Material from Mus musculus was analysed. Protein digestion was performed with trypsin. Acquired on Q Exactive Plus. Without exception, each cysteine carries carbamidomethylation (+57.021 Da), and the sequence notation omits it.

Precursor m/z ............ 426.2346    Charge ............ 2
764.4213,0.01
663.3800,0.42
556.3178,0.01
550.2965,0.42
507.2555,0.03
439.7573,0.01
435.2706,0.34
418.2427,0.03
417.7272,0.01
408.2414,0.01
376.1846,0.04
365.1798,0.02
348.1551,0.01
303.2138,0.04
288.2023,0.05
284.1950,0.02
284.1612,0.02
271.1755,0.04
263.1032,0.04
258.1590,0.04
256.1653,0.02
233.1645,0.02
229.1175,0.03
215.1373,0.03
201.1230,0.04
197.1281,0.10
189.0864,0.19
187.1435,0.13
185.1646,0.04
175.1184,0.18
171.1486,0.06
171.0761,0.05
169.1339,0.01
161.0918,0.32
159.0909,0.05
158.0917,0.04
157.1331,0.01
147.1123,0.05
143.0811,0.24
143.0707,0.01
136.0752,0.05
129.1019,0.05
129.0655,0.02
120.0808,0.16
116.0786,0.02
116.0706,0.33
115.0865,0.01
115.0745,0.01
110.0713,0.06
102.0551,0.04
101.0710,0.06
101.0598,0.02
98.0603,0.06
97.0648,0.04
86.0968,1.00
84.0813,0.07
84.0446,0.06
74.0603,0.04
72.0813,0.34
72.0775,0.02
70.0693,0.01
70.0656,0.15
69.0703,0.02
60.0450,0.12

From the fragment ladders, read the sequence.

Precursor m/z 426.2346, charge 2+, neutral mass 850.455 Da.

For the y series, read from the C-terminus and start from water plus a proton (19.018):
y1 175.1184: +156.1006 = R
y2 288.2023: +113.0839 = L/I
y3 435.2706: +147.0683 = F
y4 550.2965: +115.0259 = D
y5 663.3800: +113.0835 = L/I
y6 764.4213: +101.0413 = T
MH+ - last y ion: 87.04 = S

Result: STLDFIR, 850.455 Da (calculated). The mass differences alone cannot distinguish L from I.

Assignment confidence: 99%
Labelled peaks: imm(L/I) 86.0968, y_5 663.3800, y_4 550.2965, y_3 435.2706, a_2 161.0918, b_2 189.0864, y_1 175.1184, imm(F) 120.0808, internal TL-CO 187.1435, a_1 60.0450, internal TL-H2O 197.1281, b_2-H2O 171.0761, y_2 288.2023, internal LD-CO 201.1230, y_2-NH3 271.1755, internal DF 263.1032, internal LDF 376.1846, imm(T) 74.0603, y_1-NH3 158.0917, y_3-NH3 418.2427, internal LD 229.1175, internal TL 215.1373, b_3-H2O 284.1612, y_6 764.4213